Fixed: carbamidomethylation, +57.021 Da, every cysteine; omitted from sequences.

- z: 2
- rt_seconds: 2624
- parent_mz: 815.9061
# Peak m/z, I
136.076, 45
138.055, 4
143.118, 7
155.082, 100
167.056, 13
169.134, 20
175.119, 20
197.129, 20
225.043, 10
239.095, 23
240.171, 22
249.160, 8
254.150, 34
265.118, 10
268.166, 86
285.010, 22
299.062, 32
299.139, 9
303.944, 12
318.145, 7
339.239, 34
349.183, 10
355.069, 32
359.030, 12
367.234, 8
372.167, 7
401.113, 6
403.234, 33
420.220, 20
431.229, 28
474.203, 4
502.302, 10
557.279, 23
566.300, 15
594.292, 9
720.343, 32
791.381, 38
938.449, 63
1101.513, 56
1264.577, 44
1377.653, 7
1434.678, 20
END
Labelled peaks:
y1 +R 175.119
y3 +SS 349.183
y4 +A 420.220
y5 +H 557.279
y6 +Y 720.343
y7 +A 791.381
y8 +F 938.449
y9 +Y 1101.513
y10 +Y 1264.577
y11 +L 1377.653
y12 +G 1434.678
b2 +VP 197.129
b3 +G 254.150
b4 +L 367.234
a2 169.134
a4 339.239
internal-PG 155.082
internal-PGL 268.166
internal-AYH 372.167
internal-PGLY 431.229
internal-YYF 474.203
internal-PGLYY 594.292
immonium Y 136.076
First choice: VPGLYYFAYHASSR
ID confidence: very high
Mods: none; Chemical formula: C78H107N19O20; Calculated mass: 1629.7940 Da; Mass error: +2.2 ppm; Matched intensity: 72%; Neutral mass: 1629.798 Da

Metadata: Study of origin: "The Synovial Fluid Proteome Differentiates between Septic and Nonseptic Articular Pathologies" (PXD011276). Species of origin: Equus caballus. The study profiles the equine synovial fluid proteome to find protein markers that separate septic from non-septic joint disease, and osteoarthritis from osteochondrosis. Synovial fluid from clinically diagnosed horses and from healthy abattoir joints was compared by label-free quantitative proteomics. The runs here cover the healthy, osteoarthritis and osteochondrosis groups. Experimental condition: material: synovial fluid; health: osteochondrosis; extract: ProteoMiner low-abundance protein enrichment, on-bead tryptic digest. Proteins were proteolysed with trypsin. Acquisition was done on Q Exactive.